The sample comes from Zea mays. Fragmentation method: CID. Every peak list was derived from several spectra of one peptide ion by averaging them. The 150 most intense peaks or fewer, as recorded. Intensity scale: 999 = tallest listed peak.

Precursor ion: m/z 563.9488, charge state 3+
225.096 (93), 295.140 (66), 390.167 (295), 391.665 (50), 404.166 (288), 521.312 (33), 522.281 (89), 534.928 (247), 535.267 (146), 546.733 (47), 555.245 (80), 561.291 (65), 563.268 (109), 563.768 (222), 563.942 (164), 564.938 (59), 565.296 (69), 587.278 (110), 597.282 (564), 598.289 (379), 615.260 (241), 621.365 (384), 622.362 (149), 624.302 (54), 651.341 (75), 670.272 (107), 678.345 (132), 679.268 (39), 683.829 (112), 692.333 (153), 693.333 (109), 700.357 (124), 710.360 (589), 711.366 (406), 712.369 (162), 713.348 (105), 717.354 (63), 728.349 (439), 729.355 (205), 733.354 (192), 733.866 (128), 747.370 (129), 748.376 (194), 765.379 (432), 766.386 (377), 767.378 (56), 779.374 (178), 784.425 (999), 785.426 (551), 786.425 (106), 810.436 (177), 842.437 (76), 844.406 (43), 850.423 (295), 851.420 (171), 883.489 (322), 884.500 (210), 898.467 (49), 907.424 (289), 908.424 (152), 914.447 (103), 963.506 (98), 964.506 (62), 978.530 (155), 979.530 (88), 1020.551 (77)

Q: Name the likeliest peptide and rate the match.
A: SHVC(cam)WHVYGLLYR
P(correct): 99%
Also possible: none

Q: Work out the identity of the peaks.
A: {"621.365": "y5", "784.425": "y6", "883.489": "y7", "1020.551": "y8", "683.829": "y10 2+", "733.354": "y11 2+", "534.928": "y12 3+", "225.096": "b2", "670.272": "b5", "404.166": "b6 2+", "563.942": "prec 3+", "535.267": "y12 3+ iso1", "622.362": "y5 iso1", "733.866": "y11 2+ iso1", "785.426": "y6 iso1", "786.425": "y6 iso2", "884.500": "y7 iso1"}